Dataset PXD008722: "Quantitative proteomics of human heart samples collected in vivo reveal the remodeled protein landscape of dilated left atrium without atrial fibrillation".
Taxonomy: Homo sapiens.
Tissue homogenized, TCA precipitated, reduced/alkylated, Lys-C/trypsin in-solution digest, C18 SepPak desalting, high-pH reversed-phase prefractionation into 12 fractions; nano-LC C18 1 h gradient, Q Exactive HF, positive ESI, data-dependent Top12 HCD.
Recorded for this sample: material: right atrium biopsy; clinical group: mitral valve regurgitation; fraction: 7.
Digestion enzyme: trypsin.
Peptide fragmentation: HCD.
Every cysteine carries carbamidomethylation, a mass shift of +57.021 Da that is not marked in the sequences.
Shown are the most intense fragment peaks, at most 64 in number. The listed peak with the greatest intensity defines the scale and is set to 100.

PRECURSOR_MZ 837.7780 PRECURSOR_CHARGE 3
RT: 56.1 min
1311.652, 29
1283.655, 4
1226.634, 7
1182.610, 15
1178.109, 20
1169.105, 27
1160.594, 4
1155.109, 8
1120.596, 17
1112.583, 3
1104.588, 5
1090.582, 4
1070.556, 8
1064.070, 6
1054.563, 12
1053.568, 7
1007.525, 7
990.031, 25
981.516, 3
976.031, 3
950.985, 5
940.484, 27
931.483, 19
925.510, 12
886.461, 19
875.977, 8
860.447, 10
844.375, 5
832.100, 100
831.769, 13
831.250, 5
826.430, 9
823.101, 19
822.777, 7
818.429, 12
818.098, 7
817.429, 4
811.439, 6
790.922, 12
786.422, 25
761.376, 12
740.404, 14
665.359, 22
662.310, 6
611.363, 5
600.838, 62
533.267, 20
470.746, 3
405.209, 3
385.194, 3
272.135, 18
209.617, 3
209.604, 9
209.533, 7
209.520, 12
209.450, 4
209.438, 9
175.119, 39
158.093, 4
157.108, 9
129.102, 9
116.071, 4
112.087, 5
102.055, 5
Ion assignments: 175.119 y1 +R | 405.209 y3 +TE | 533.267 y4 +Q | 662.310 y5 +E | 761.376 y6 +V | 860.447 y7 +V | 931.483 y8 +A | 600.838 y10++ +LR | 665.359 y11++ +E | 786.422 y13++ +LE | 886.461 y15++ +AE | 950.985 y16++ +Q(+0.98) | 1007.525 y17++ +L | 1064.070 y18++ +L | 1178.109 y20++ +NN | 385.194 b3 +RNN | 611.363 b5 +LL | 740.404 b6 +Q(+0.98) | 811.439 b7 +A | 940.484 b8 +E | 470.746 b8++ | 1053.568 b9 +L | 1182.610 b10 +E | 1311.652 b11 +E | 790.922 b13++ +LR | 875.977 b15++ +AV | 925.510 b16++ +V | 990.031 b17++ +E | 1104.588 b19++ +QT | 1169.105 b20++ +E | 157.108 y1-H2O | 158.093 y1-NH3 | 1070.556 y9-NH3 | 1112.583 y19-NH3++ | 817.429 b14-H2O++ | 981.516 b17-NH3++ | 1160.594 b20-NH3++ | 1283.655 a11 | 831.769 parent-H2O+++ | 832.100 parent-NH3+++ | 102.055 immonium E | 112.087 immonium R-NH3
Match: RNNLLQ(+0.98)AELEELRAVVEQTER
How sure: almost certain, 99%
Chemical formula: C105H179N33O38 | Backbone bonds with an ion: 18 of 20